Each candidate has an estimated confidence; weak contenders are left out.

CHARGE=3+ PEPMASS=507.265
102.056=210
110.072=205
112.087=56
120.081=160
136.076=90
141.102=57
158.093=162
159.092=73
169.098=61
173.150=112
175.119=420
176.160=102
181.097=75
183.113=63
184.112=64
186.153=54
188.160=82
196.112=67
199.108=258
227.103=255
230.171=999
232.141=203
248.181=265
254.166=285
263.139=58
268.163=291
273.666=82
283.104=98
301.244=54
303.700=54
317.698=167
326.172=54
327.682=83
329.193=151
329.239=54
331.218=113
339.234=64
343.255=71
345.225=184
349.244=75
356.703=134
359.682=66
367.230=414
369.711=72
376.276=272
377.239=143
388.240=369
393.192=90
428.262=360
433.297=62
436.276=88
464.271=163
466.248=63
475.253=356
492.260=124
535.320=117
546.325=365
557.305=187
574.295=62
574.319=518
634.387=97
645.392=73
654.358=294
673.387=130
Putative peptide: (tmt)-TGWVEPEVAM(ox)R
Match confidence: 99%
Calculated mass: 1518.7704 Da
Share of listed intensity explained: 46%
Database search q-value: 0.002
Precursor neutral mass: 1518.773 Da
Peak labels:
immonium E 102.06
immonium R-NH3 112.09
y(1)-NH3 158.09
immonium W 159.09
y(1) 175.12
tag ion 230.17
VEP internal 326.17
y(6)-CH4SO++ 327.68
y(3)-CH4SO 329.19
b(1) 331.22
y(6)++ 359.68
b(2) 388.24
y(3) 393.19
y(4)-CH4SO 428.26
y(4) 492.26
a(3) 546.33
y(5)-CH4SO 557.31
b(3) 574.32
a(4) 645.39
y(6)-CH4SO 654.36
b(4) 673.39

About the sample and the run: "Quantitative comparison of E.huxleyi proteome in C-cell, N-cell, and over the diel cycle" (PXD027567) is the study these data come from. Sample source (organism): Emiliania huxleyi. Peptides were generated by digestion with trypsin. Measured on Q Exactive HF (HCD).